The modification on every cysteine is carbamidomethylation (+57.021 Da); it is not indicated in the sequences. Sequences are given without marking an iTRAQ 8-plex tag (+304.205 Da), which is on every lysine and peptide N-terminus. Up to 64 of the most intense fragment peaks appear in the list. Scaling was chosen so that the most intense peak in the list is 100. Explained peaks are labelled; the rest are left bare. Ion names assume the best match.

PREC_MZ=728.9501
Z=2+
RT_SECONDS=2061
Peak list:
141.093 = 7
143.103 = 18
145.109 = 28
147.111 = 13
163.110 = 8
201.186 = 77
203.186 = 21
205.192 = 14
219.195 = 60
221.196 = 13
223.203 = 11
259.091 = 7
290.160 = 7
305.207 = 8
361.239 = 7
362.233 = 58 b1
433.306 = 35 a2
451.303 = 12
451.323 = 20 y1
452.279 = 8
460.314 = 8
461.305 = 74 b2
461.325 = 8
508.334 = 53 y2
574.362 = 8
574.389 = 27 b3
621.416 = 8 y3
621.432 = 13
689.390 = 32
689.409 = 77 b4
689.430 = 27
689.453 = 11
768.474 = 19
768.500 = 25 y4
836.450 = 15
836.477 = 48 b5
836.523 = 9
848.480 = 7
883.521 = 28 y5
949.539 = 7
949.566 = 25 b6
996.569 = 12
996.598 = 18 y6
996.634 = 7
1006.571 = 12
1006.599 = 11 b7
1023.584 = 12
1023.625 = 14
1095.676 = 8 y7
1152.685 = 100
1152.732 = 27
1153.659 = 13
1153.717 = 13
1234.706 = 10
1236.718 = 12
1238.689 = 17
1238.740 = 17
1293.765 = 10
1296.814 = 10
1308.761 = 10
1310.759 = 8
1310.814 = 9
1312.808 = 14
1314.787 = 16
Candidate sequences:
#1 GVLDFLGK	99%
Mods: only the fixed ones
Formula: C54[13C]14H113N15[15N]2O17
Theoretical neutral mass: 1455.8911 Da
Mass error: -3.7 ppm
Intensity explained: 38%
Backbone bonds with an ion: 7 of 7
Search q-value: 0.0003
Observed mass: 1455.886 Da
Stretches of unproven order: none

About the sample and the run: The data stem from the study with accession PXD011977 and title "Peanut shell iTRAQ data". The sample comes from Arachis hypogaea. Experimental condition: run type: fraction series; material: shell; extract: high-pH reversed-phase peptide fraction; itraq channels: mixed treatment conditions. The sample was digested using trypsin. What were the spectra measured on? TripleTOF 5600.